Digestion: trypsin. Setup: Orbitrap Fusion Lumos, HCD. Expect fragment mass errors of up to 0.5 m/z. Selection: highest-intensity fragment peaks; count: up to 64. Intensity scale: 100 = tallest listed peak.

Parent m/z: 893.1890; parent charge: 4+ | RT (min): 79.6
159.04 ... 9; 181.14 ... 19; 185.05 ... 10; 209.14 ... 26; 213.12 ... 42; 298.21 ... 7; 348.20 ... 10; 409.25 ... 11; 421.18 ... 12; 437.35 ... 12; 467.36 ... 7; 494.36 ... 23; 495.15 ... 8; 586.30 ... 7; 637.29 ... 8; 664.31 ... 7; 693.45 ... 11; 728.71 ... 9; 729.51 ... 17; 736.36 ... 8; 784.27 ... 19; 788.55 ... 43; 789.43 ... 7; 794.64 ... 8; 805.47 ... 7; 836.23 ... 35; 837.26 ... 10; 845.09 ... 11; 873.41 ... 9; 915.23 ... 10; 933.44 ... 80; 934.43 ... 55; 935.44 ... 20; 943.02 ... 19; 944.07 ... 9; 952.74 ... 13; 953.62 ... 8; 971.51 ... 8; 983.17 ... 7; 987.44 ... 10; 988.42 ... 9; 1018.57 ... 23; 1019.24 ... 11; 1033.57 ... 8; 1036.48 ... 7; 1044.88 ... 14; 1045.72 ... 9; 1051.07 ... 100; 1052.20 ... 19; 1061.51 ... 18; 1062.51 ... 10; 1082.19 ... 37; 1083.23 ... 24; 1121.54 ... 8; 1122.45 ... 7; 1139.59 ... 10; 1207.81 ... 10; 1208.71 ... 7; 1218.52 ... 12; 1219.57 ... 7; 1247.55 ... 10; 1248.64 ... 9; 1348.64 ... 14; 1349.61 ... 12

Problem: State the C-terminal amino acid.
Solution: It is lysine (K).

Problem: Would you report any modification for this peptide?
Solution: Yes. What should be reported: cyclisation to pyroglutamate on the N-terminus.

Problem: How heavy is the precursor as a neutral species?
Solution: 3568.727 Da [(m/z − 1.00728) × 4].

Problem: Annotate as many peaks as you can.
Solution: 348.20 [y4], 836.23 [y8], 933.44 [y9], 467.36 [y9^2], 1061.51 [y10], 1247.55 [y11], 1348.64 [y12], 983.17 [y18^2], 1033.57 [y19^2], 1082.19 [y20^2], 1207.81 [y22^2], 805.47 [y22^3], 1121.54 [y31^3], 209.14 [b2], 421.18 [b4], 1036.48 [b28^3], 181.14 [a2], 159.04 [imm(W)], 837.26 [y8 13C], 934.43 [y9 13C], 1062.51 [y10 13C], 1248.64 [y11 13C], 1349.61 [y12 13C]

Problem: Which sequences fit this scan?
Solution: (-17.03)-QPPDPPVDVEVHNPTAEAMTITWKPPLYDGGSK (prob. 99%)

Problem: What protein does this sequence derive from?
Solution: Titin (TTN, Q8WZ42), residues 15505 to 15537.

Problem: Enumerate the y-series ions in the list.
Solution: y4, y8, y9, y10, y11, y12, y18, y19, y20, y22 and y31.

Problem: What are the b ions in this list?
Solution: b2, b4 and b28.